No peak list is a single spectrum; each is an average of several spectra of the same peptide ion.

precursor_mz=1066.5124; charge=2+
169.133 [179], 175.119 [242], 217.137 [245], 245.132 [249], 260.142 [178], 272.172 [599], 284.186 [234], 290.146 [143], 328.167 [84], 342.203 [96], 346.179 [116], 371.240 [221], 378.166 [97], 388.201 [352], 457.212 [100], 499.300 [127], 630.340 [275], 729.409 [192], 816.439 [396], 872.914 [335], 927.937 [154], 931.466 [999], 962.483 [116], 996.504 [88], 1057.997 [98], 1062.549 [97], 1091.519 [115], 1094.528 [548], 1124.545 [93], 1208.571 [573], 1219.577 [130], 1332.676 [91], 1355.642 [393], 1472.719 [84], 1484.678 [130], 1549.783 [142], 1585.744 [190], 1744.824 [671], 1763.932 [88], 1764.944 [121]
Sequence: MKQPGEELQETLTELDDR
Certainty: 90%
Close rivals: nothing close
Formula: C88H146N24O35S
Intensity explained: 27%
Taxon: Escherichia coli
Order taken from the database: M1-K2, P4-L8, T11-D16
Assigned peaks:
mz,ion
175.119,y1
260.142,b2
290.146,y2
388.201,b3
872.914,y15++
927.937,y16-H2O++
962.483,y8
1057.997,precursor-NH3++
1091.519,y9
1219.577,y10
1744.824,y15

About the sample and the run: Species: Escherichia coli. Ions fragmented via HCD.